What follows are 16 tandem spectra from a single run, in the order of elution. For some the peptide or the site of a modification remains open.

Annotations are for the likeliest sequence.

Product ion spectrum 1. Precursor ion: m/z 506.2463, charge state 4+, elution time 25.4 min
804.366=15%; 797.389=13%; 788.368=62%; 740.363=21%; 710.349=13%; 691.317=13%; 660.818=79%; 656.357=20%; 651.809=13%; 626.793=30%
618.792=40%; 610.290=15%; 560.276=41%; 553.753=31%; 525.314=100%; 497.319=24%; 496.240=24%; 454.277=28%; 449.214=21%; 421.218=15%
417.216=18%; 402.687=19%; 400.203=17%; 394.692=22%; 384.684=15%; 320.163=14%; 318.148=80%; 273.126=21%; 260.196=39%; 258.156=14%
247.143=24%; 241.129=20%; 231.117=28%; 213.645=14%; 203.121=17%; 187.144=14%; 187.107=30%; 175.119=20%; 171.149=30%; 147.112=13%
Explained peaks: b2-NH3 (241.129), b2 (258.156), VAM[+15.9949] internal (318.148), y8(2+) (394.692), PVDH internal (449.214), b4 (454.277), a5 (497.319), b5 (525.314), y6 (560.276), y12(2+) (618.792), y7 (691.317), y8 (788.368)
Hits:
1. TRPVAM[+15.9949]NPVDHPMGGGE[+14.0157]GR[+14.0157]: 30%
2. TRPVAMNPVDHPM[+15.9949]GGGE[+14.0157]GR[+14.0157]: 5%
These differ only in where the modification sits.

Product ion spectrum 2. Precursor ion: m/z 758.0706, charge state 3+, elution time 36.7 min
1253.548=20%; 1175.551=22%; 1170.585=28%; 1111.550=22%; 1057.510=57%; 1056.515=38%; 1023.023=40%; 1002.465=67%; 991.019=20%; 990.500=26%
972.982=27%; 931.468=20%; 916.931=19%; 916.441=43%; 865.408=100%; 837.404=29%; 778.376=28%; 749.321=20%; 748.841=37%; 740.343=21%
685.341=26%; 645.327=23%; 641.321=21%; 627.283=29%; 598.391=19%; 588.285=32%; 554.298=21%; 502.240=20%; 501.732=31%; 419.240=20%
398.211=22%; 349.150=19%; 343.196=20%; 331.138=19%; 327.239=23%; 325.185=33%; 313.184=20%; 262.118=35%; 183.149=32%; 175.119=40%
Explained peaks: PSK internal (313.184), b3 (327.239), y3 (398.211), y5 (554.298), y10(2+) (588.285), b6 (598.391), y6 (685.341), y15(2+) (837.404), y17(2+) (916.441), y8 (931.468), y18(2+) (972.982), y10 (1175.551)
Hits:
1. KVVISAPSKDAPM[+15.9949]FVMGVNHK with an M+1 precursor: 90%
Monoisotopic mass: 2270.1915 Da

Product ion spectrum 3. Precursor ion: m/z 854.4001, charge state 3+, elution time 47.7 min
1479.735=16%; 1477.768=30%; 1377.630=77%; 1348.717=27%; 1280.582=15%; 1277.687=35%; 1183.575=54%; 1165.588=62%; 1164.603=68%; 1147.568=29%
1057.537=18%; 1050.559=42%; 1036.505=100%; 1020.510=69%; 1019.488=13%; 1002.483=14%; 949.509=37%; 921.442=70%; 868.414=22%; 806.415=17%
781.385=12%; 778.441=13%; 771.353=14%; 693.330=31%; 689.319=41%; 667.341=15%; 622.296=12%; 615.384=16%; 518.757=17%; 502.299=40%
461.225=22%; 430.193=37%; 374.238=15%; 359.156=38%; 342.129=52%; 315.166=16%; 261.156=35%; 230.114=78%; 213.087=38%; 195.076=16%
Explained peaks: PD internal (213.087), QT internal (230.114), PDE internal (342.129), b10(2+) (461.225), y10(2+) (518.757), b7 (622.296), y6 (667.341), y13(2+) (689.319), b8 (693.330), y7 (781.385), b9 (806.415), y8 (868.414), b10 (921.442), y10-NH3 (1019.488), b11 (1020.510), y10 (1036.505), b12 (1183.575), y12 (1280.582), y13 (1377.630)
Hits:
1. EGHIGGAAIDVYPDEPASNGSFQTK with an M+1 precursor: 90%
Monoisotopic mass: 2559.1878 Da

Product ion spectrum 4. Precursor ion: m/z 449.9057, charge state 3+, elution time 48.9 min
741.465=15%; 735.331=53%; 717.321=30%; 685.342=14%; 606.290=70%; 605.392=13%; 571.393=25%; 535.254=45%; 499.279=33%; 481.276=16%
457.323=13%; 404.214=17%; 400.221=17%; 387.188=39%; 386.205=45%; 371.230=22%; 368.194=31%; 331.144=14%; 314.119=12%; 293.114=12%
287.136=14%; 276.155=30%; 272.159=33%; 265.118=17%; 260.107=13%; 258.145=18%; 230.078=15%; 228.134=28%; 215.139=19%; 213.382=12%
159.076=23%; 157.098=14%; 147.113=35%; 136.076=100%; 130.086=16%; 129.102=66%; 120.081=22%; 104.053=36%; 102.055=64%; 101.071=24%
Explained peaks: immonium Q (101.071), immonium E (102.055), immonium M (104.053), y1-H2O (129.102), y1-NH3 (130.086), y1 (147.113), SA internal (159.076), b2 (228.134), y2-H2O (258.145), MQ internal (260.107), SAL internal (272.159), y2 (276.155), QSA internal (287.136), AMQ internal (331.144), b4-H2O (368.194), b4 (386.205), y3-NH3 (387.188), QSAL internal (400.221), y3 (404.214), b5-H2O (481.276), y4 (535.254), y5 (606.290), y6-H2O (717.321), y6 (735.331)
Hits:
1. VQSALLEAMQEK with an M+1 precursor: 99%
Monoisotopic mass: 1345.6912 Da

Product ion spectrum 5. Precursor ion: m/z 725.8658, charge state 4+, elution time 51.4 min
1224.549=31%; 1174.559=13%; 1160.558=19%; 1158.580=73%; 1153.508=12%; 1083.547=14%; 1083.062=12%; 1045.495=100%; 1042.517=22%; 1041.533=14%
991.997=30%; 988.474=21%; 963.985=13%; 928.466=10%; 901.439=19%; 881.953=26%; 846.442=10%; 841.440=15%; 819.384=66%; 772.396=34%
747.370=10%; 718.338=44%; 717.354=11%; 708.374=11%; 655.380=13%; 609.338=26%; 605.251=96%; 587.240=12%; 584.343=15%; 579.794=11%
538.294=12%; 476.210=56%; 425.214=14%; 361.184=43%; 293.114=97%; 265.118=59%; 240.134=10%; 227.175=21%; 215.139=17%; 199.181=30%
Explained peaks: IT internal (215.139), b2-H2O (240.134), y3 (361.184), y4 (476.210), b5 (584.343), y5-H2O (587.240), y5 (605.251), b6 (655.380), y6 (718.338), y7 (819.384), b8 (841.440), b17(2+) (846.442), b18(2+) (881.953), b9 (928.466), b20(2+) (991.997), b21(2+) (1041.533), b11 (1042.517), b22-H2O(2+) (1083.062), b22-NH3(2+) (1083.547)
Hits:
1. KENVIAGESGGITQHIGAYGVTLEN[+0.9840]GER: 90%
Monoisotopic mass: 2899.4312 Da

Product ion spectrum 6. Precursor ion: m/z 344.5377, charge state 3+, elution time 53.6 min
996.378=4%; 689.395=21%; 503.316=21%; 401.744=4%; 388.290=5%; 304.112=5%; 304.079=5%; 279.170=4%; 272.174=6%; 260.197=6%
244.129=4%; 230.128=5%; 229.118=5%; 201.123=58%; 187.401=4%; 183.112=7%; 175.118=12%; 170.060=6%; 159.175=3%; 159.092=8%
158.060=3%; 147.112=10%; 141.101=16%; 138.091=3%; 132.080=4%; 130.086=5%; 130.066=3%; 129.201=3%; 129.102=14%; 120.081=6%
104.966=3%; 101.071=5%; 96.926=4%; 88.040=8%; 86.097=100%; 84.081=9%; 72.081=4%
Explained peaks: immonium K-NH3 (84.081), immonium L/I (86.097), a1 (88.040), y1-H2O (129.102), y1-NH3 (130.086), y1 (147.112), immonium W (159.092), a2 (201.123), b2 (229.118), DK internal (244.129), y2 (260.197), y3 (388.290), y6(2+) (401.744), y4 (503.316), y5 (689.395)
Hits:
1. DLIWDKIK with an M+1 precursor: 99%
Monoisotopic mass: 1029.5859 Da

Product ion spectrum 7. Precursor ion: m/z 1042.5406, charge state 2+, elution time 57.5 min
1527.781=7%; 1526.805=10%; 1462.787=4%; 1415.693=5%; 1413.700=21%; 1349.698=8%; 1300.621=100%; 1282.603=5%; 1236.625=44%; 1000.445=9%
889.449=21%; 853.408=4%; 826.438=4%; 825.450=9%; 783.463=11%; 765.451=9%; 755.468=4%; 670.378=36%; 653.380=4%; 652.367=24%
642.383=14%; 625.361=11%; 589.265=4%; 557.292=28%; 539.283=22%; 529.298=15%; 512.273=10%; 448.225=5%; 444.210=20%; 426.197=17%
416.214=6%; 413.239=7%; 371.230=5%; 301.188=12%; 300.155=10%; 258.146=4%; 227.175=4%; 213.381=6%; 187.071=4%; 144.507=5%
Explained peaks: GE internal (187.071), II internal (227.175), b3 (258.146), IGE internal (300.155), y3 (301.188), IGEI internal (413.239), a5 (416.214), b5-H2O (426.197), b5 (444.210), y4 (448.225), a6 (529.298), b6-H2O (539.283), b6 (557.292), PGSSIM[+15.9949] internal (589.265), a7 (642.383), b7-H2O (652.367), b7 (670.378), a8 (755.468), b8-H2O (765.451), b8 (783.463), y9-CH4SO (825.450), y9 (889.449), y13-CH4SO (1236.625), y13-H2O (1282.603), y13 (1300.621), y14 (1413.700), y15-CH4SO (1462.787), y15 (1526.805)
Hits:
1. SGIGEIIIPANEPGSSIM[+15.9949]PGK with an M+1 precursor: 90%
Monoisotopic mass: 2082.0667 Da

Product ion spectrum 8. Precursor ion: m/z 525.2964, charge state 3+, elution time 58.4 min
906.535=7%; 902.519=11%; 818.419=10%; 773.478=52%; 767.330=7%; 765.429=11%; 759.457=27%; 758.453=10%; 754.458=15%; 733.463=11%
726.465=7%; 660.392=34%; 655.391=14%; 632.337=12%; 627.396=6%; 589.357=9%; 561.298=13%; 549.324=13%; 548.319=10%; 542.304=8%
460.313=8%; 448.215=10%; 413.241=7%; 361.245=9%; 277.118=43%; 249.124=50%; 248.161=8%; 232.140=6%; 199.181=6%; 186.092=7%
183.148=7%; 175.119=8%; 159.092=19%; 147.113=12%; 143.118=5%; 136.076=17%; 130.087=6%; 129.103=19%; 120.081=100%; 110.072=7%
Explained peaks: immonium W (159.092), y1 (175.119), y2 (232.140), y4 (448.215), b5 (542.304), y5 (561.298), a6 (627.396), y6 (632.337), b6 (655.391), a7 (726.465), b7 (754.458), y7 (818.419)
Hits:
1. RGQSLIVWAISEGR with an M+2 precursor: 99%
Monoisotopic mass: 1570.8580 Da

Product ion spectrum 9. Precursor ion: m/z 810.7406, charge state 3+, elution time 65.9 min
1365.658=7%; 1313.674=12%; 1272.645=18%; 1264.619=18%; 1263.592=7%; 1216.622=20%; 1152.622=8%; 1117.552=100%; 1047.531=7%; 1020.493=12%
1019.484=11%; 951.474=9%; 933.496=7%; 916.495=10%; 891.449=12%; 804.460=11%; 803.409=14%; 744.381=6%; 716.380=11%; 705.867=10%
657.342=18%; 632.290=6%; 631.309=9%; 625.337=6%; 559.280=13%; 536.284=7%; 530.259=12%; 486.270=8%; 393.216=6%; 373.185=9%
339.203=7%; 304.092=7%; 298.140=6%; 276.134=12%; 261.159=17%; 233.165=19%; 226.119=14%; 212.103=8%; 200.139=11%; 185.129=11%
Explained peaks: a2 (233.165), b2 (261.159), PAE internal (298.140), FQP internal (373.185), y3 (393.216), IFQP internal (486.270), b4 (536.284), y13-CH4SO(2+) (625.337), y13(2+) (657.342), y14(2+) (705.867), y8 (804.460), b9 (1019.484), b9+i (1020.493), y12-CH4SO (1152.622), y12 (1216.622), y13 (1313.674)
Hits:
1. FIFQPAEEGPPPGEEGGALLM[+15.9949]VK with an M+1 precursor: 90%
Monoisotopic mass: 2428.1984 Da

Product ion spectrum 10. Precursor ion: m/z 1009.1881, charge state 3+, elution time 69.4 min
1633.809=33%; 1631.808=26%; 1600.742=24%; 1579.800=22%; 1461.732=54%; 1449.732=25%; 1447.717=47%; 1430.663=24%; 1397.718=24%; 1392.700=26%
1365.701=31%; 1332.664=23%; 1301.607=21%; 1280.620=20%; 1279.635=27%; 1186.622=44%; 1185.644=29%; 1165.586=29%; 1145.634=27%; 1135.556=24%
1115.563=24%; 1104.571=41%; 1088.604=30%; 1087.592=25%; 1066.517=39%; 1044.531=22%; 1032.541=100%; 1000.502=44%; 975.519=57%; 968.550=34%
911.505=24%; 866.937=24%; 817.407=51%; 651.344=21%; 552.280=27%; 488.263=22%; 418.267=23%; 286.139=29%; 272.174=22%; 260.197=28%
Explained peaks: y2 (260.197), DLG internal (286.139), y9(2+) (488.263), y9 (975.519), y10 (1032.541), b10 (1066.517), y11 (1145.634), b11 (1165.586), b12 (1279.635), b13 (1392.700), b14 (1449.732), y15 (1461.732), y17 (1631.808)
Hits:
1. GYTGKPFTDVVNIGIGGSDLGPAM[+15.9949]VTEALK with an M+2 precursor: 90%
Monoisotopic mass: 3022.5321 Da

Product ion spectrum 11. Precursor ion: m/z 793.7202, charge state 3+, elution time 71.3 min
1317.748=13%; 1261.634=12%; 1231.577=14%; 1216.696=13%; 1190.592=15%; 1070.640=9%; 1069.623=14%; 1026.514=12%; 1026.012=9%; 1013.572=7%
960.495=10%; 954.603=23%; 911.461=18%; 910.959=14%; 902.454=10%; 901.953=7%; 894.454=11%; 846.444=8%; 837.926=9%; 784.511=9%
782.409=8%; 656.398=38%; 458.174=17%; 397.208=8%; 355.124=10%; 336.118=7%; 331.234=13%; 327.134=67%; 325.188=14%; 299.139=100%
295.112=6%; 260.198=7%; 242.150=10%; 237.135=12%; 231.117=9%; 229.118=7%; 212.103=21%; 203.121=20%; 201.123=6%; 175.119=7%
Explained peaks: VE-CO internal (201.123), MV-CO internal (203.121), VE internal (229.118), MV internal (231.117), y2 (260.198), YM internal (295.112), a2 (299.139), b2 (327.134), y3 (331.234), PLDA internal (397.208), b3 (458.174), y6 (656.398), y14(2+) (782.409), y15-NH3(2+) (837.926), y15(2+) (846.444), y16-H2O(2+) (901.953), y16-NH3(2+) (902.454), y16(2+) (910.959), y16(2+)+i (911.461), y9 (954.603), y17(2+) (960.495), y18(2+) (1026.012), y18(2+)+i (1026.514), y10 (1069.623), y11 (1216.696), y12 (1317.748)
Hits:
1. YYMVEQDMTFDGLKPLDAIK with an M+2 precursor: 99%
Monoisotopic mass: 2376.1382 Da

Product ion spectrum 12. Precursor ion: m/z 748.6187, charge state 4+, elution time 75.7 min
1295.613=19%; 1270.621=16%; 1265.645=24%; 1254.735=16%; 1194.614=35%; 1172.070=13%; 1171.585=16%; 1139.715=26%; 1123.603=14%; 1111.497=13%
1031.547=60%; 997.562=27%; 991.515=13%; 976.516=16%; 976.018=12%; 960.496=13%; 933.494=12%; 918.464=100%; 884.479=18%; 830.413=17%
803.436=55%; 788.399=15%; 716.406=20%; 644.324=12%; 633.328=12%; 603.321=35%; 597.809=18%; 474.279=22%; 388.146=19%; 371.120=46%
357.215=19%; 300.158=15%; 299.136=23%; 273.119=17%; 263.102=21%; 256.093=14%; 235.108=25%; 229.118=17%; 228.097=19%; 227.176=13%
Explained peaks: DI internal (229.118), AY internal (235.108), b3-NH3 (256.093), FD internal (263.102), b3 (273.119), ADI internal (300.158), b4-NH3 (371.120), b4 (388.146), y4 (474.279), y10(2+) (597.809), y5 (603.321), y11(2+) (633.328), y6 (716.406), y7 (803.436), y21(3+) (830.413), y8 (918.464), y17(2+) (976.018), y17(2+)+i (976.516), y9 (1031.547), y20(2+) (1171.585), y10 (1194.614), y11 (1265.645)
Hits:
1. SNADIFDFELSKEDIAYLDSLENGKR with an M+2 precursor: 99%
Monoisotopic mass: 2988.4353 Da

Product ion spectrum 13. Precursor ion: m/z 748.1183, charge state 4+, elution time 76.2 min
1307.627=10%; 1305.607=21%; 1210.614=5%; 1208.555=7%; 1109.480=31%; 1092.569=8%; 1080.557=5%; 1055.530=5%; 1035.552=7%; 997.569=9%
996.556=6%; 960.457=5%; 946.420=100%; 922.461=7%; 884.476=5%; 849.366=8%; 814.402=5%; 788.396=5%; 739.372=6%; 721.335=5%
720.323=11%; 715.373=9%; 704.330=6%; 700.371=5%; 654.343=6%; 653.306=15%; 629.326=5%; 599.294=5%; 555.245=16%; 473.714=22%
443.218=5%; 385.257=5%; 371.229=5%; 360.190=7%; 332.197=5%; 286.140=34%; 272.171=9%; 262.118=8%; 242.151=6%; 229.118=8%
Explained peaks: LD internal (229.118), LQ internal (242.151), NF internal (262.118), b3 (286.140), PVY internal (360.190), y3 (443.218), y7(2+) (473.714), y8(2+) (555.245), y10(2+) (653.306), y5 (720.323), y6 (849.366), y7 (946.420), b10 (1092.569), y8 (1109.480), y9 (1208.555), y10 (1305.607)
Hits:
1. GLDLQEISHVINFDTPVYPENYMHR with an M+2 precursor: 85%
Monoisotopic mass: 2986.4283 Da

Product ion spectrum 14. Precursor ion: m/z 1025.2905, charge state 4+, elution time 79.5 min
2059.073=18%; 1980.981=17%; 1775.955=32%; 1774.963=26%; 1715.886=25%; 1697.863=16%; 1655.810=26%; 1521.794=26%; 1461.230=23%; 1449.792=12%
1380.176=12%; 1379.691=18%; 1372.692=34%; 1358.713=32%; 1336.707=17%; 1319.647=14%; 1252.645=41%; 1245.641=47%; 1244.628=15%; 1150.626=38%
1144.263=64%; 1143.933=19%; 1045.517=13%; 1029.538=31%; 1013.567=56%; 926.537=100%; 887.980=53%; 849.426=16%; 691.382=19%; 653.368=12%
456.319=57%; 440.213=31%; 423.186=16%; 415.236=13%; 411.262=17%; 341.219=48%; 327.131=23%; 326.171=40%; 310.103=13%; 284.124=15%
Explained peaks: PAD internal (284.124), PDL internal (326.171), NPD internal (327.131), b3 (341.219), LPTV internal (411.262), INPD internal (440.213), y4 (456.319), y15(2+) (887.980), y8 (926.537), y9 (1013.567), y18(2+) (1029.538), y30(3+) (1143.933), y30(3+)+i (1144.263), y10 (1150.626), y11 (1336.707), y12 (1449.792), y15 (1774.963), y15+i (1775.955)
Hits:
1. IINPDLPTVLVYGHYDVQPADPIDLWHSPPFEPVIK with an M+3 precursor: 80%
2. IINPDLPTVLVYGHYDVQ[+0.9840]PADPIDLWHSPPFEPVIK with an M+2 precursor: 10%
Deamidation and a 13C precursor both add about 1 Da.

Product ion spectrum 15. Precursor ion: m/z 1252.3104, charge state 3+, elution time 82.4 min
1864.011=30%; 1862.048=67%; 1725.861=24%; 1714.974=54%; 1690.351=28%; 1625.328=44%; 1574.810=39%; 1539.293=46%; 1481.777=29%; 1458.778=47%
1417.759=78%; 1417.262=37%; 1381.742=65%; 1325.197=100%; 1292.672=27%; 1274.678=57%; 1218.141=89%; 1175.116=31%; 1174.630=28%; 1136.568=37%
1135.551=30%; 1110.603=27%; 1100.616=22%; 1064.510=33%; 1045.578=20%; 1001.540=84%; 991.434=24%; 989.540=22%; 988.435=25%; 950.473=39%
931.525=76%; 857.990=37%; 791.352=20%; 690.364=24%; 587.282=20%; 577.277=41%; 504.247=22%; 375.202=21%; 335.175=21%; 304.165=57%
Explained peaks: b3 (304.165), y3 (335.175), b4 (375.202), b5 (504.247), y6 (577.277), b6-H2O (587.282), y7 (690.364), b8 (791.352), y16(2+) (857.990), y17(2+) (931.525), b10 (991.434), y19(2+) (1045.578), y11 (1136.568), y21(2+) (1174.630), y22(2+) (1218.141), y23(2+) (1274.678), y12 (1292.672), y24(2+) (1325.197), y25(2+) (1381.742), y26(2+) (1417.262), y26(2+)+i (1417.759), y27(2+) (1481.777), y28(2+) (1539.293), y29(2+) (1574.810), y30(2+) (1625.328), y16 (1714.974), y17 (1862.048)
Hits:
1. FGVAETADEALTLSEELDFPLLVRPSYVLGGQGMK with an M+2 precursor: 99%
Monoisotopic mass: 3751.9019 Da

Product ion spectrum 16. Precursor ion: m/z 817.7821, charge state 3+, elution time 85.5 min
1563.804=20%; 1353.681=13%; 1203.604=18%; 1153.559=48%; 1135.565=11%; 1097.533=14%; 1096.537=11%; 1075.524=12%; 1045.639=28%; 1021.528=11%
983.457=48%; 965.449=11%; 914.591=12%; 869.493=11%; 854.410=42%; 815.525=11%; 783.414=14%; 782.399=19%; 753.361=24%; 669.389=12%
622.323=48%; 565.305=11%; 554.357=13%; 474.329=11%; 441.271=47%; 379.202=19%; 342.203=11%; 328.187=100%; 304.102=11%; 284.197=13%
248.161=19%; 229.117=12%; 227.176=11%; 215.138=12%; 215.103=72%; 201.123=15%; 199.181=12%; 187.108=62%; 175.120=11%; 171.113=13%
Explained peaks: LG internal (171.113), a2 (187.108), LL-CO internal (199.181), VT internal (201.123), b2 (215.103), LL internal (227.176), LD internal (229.117), y2 (248.161), LGI internal (284.197), b3 (328.187), LLD internal (342.203), y3 (379.202), b4 (441.271), b5 (554.357), y5 (565.305), y6 (622.323), b6 (669.389), y7 (753.361), y8 (854.410), b8 (869.493), y9-H2O (965.449), y9 (983.457), y10 (1096.537), y10+i (1097.533), y11 (1153.559), y13 (1353.681)
Hits:
1. DVLLLDVTP[+15.9949]LSLGIETMGSVMTK with an M+3 precursor: 90%
Monoisotopic mass: 2447.2903 Da

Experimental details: The sample was taken from Maribacter sp. MAR_2009_72. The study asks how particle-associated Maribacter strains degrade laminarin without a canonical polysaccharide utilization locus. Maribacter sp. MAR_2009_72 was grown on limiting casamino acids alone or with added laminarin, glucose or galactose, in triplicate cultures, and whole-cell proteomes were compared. Sample details: strain: MAR_2009_72 (DSM 29384); material: cells; medium: HaHa_100V with 0.3 g/L casamino acids; treatment: galactose; dose: 2 g/L; time: harvest at OD600 0.25. The protease here was trypsin. Spectra were recorded on Q Exactive HF using HCD fragmentation.